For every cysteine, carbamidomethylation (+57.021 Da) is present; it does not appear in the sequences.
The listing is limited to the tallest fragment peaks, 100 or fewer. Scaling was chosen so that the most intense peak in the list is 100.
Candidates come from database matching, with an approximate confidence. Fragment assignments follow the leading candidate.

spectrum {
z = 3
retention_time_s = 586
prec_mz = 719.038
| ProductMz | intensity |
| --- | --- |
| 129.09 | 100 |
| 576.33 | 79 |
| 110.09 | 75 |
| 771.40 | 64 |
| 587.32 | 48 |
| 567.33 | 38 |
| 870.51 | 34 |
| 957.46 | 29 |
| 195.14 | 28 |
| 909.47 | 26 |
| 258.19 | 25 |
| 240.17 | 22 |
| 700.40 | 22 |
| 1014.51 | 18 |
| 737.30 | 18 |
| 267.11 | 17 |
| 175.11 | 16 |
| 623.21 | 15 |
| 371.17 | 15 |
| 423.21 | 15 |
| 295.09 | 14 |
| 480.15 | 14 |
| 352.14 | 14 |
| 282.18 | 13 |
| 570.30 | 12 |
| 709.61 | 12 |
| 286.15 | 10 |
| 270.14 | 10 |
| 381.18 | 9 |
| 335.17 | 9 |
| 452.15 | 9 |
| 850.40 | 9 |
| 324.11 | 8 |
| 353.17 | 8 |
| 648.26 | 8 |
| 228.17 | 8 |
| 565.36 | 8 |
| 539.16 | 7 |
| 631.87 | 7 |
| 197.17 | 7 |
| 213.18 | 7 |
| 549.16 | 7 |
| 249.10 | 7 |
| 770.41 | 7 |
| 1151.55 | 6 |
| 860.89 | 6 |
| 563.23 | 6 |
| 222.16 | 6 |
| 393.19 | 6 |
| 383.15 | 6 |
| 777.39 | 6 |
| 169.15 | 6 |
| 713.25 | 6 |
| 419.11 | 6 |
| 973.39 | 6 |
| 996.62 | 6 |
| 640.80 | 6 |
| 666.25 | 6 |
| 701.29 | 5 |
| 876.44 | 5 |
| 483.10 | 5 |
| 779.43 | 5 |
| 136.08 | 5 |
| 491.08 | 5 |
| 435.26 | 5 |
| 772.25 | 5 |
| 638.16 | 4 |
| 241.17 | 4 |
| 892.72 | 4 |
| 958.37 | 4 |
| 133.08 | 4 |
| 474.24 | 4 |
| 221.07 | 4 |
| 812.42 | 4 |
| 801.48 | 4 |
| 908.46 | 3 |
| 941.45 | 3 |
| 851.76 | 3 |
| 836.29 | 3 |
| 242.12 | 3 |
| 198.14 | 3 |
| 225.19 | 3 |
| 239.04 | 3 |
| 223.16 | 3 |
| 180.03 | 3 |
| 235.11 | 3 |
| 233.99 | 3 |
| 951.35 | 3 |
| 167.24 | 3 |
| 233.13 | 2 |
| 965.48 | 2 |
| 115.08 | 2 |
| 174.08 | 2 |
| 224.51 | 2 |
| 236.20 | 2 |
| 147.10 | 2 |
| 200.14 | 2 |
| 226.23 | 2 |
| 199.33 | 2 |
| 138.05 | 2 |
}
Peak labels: 110.09 -> Imm-H, 175.11 -> y(1), 240.17 -> b(2)-H2O, 258.19 -> b(2), 371.17 -> b(3), 423.21 -> b(7)++, 435.26 -> y(3), 480.15 -> b(8)++, 570.30 -> a(5), 777.39 -> y(6), 779.43 -> y(13)++, 860.89 -> b(15)++, 876.44 -> y(7), 973.39 -> y(8)
Leading candidate: EKLNLSCIHSPVVNELM(ox)R (high)
Mods: oxidation on M17
Calculated monoisotopic mass: 2154.0925 Da
Bonds covered: 10 of 17
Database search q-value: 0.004
Residues the ladder does not order: E1-K2, N4-L5, S6-C7, H9-S10, V13-E15, L16-M17

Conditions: The peptides result from digestion with trypsin. Measurements were performed with Orbitrap Fusion Lumos as the instrument. Fragment tolerance: 0.5 m/z.